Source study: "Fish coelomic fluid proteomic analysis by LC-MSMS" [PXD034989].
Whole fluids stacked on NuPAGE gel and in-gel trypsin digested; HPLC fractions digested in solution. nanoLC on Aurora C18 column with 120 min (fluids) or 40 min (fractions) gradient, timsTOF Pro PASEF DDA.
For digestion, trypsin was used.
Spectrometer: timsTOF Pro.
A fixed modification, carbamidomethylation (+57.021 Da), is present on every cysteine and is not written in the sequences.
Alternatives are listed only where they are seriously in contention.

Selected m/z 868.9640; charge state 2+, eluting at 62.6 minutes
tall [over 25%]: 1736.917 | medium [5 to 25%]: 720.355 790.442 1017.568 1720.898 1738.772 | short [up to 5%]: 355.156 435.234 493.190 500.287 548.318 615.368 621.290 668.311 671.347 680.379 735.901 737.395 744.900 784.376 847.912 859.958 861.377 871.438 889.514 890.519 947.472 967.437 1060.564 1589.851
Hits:
#1 FTEDKVQVLELPYR [secure, 99%]
Chemical formula: C80H125N19O24; Theoretical neutral mass: 1735.9145 Da; Share of listed intensity explained: 85%; Backbone bonds with an ion: 11 of 13; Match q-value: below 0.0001; Neutral mass: 1735.913 Da; Residues whose order the peaks leave open: P12-R14
Peak labels:
1736.917,precursor
1017.568,y8
720.355,b6
790.442,y6
1589.851,y13
621.290,b5
744.900,y12 2+
859.958,precursor-H2O 2+
1060.564,b9
947.472,b8
680.379,y11 2+
548.318,y4
435.234,y3
735.901,y12-H2O 2+
493.190,b4
889.514,y7
500.287,y8-H2O 2+